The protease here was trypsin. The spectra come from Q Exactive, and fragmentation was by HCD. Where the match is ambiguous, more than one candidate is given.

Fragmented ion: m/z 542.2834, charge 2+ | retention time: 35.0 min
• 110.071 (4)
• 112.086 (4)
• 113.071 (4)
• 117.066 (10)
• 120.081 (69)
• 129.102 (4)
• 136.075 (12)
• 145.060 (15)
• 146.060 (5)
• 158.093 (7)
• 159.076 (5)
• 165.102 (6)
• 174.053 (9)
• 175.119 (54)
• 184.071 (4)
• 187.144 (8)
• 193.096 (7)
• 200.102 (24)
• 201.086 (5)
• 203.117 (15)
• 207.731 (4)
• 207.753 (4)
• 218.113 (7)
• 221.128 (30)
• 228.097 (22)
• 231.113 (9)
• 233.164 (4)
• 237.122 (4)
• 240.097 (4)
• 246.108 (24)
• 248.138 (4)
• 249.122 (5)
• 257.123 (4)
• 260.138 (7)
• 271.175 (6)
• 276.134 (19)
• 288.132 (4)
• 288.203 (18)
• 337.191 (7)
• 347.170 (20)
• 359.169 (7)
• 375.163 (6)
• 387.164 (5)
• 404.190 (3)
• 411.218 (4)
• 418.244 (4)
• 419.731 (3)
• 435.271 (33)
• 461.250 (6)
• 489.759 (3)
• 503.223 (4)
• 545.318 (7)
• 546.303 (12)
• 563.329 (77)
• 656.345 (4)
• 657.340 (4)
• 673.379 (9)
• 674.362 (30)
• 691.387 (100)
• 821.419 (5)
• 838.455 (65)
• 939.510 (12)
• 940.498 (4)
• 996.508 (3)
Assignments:
* 175.12 = y1 +R
* 288.20 = y2 +I
* 435.27 = y3 +F
* 563.33 = y4 +Q
* 691.39 = y5 +Q
* 838.46 = y6 +F
* 419.73 = y6^2+
* 939.51 = y7 +T
* 145.06 = b2 +SG
* 246.11 = b3 +T
* 158.09 = y1-NH3
* 271.18 = y2-NH3
* 418.24 = y3-NH3
* 545.32 = y4-H2O
* 546.30 = y4-NH3
* 674.36 = y5-NH3
* 411.22 = y6-NH3^2+
* 461.25 = y7-H2O^2+
* 489.76 = y8-H2O^2+
* 228.10 = b3-H2O
* 375.16 = b4-H2O
* 503.22 = b5-H2O
* 117.07 = a2
* 218.11 = a3
* 159.08 = GT internal
* 221.13 = TF-CO internal
* 231.11 = TF-H2O internal
* 248.14 = FQ-CO internal
* 249.12 = TF internal
* 257.12 = QQ internal
* 276.13 = FQ internal
* 404.19 = FQQ internal
* 112.09 = Imm-R-NH3
* 120.08 = Imm-F
Match: SGTFQQFIR (secure, 99%)
PTMs: none
Chemical formula: C49H74N14O14
Calculated monoisotopic mass: 1082.5509 Da
Share of listed intensity explained: 77%
Backbone bonds with an ion: 7 of 8
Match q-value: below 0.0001
Measured neutral mass: 1082.552 Da
Order taken from the database: S1-G2